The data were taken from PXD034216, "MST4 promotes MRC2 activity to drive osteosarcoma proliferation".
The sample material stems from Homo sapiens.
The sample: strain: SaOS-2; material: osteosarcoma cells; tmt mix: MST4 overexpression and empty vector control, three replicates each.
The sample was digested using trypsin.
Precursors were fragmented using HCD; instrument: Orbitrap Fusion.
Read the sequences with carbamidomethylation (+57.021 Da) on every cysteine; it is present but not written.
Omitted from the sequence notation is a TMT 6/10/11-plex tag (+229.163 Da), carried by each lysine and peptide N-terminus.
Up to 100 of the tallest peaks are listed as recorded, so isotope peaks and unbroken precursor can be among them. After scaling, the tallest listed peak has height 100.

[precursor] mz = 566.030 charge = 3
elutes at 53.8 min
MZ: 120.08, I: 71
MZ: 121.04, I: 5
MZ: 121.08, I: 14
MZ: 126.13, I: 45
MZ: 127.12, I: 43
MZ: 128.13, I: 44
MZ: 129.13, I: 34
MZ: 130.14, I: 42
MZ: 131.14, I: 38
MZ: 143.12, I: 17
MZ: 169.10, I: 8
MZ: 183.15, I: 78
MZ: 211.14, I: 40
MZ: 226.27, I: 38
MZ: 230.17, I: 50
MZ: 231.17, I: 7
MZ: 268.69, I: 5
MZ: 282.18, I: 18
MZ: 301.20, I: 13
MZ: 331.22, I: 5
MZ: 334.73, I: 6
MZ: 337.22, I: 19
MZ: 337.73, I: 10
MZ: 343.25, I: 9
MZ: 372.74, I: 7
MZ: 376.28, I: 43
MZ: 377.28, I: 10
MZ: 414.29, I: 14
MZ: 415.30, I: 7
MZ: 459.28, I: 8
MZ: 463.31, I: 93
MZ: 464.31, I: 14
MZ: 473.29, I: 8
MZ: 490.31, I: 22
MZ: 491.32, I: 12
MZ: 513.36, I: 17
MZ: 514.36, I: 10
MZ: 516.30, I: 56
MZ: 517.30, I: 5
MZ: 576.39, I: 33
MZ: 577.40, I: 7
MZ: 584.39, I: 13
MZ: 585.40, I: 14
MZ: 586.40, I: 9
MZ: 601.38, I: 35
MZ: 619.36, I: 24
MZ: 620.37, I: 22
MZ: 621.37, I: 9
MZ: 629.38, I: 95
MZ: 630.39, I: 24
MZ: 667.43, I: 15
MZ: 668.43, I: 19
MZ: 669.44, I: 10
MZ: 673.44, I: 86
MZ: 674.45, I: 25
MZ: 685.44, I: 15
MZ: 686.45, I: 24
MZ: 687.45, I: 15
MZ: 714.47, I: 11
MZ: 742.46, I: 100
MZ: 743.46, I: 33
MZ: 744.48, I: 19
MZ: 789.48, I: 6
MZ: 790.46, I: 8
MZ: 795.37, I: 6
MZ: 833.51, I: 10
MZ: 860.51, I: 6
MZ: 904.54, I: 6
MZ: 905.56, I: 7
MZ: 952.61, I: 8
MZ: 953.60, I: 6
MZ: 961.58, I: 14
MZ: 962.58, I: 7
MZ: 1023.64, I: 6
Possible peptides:
- TQGIIPLAPISK (0.99)
Modified residues: only the fixed ones; Molecular formula: C73[13C]8H140N16[15N]2O20; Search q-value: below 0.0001; Precursor neutral mass: 1695.068 Da
Ion assignments: 126.13 reporter; 127.12 reporter; 128.13 reporter; 129.13 reporter; 130.14 reporter; 131.14 reporter; 169.10 int(AP); 183.15 int(IP-CO); 211.14 int(IP); 230.17 whole tag; 231.17 whole tag 13C; 282.18 int(PLA); 331.22 b1; 337.22 y4++; 337.73 y4++ 13C; 372.74 y5++; 376.28 y1; 377.28 y1 13C; 459.28 b2; 463.31 y2; 464.31 y2 13C; 516.30 b3; 517.30 b3 13C; 576.39 y3; 601.38 a4; 629.38 b4; 630.39 b4 13C; 673.44 y4; 674.45 y4 13C; 742.46 b5; 743.46 b5 13C; 744.48 y5; 952.61 b7; 1023.64 b8